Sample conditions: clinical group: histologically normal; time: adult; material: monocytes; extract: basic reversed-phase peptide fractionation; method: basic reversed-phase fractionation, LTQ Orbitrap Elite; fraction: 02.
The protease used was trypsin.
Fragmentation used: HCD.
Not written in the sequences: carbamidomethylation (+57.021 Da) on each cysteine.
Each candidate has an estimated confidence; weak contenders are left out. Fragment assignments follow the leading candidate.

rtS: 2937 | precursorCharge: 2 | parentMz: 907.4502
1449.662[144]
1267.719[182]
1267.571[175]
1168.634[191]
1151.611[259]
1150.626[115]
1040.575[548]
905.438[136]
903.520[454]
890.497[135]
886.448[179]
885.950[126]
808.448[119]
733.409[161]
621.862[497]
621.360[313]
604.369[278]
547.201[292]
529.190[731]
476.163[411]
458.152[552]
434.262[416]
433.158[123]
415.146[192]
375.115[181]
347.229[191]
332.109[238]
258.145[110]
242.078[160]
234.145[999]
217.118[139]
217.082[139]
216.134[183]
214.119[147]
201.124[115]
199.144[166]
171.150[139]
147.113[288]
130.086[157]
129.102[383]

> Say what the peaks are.
147.113,y1 +K
234.145,y2 +S
347.229,y3 +I
434.262,y4 +S
604.369,y6 +GL
733.409,y7 +E
903.520,y9 +GL
1040.575,y10 +H
1168.634,y11 +Q
375.115,b3 +[Carbamyl]-SED
476.163,b4 +T
547.201,b5 +A
129.102,y1-H2O
130.086,y1-NH3
216.134,y2-H2O
217.118,y2-NH3
1150.626,y11-H2O
1151.611,y11-NH3
242.078,b2-H2O
458.152,b4-H2O
529.190,b5-H2O
1449.662,b14-H2O
201.124,internal LS
217.082,internal DT
258.145,internal GLS

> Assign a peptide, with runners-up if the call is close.
[Carbamyl]-SEDTAVQHGLEGLSISK [0.99]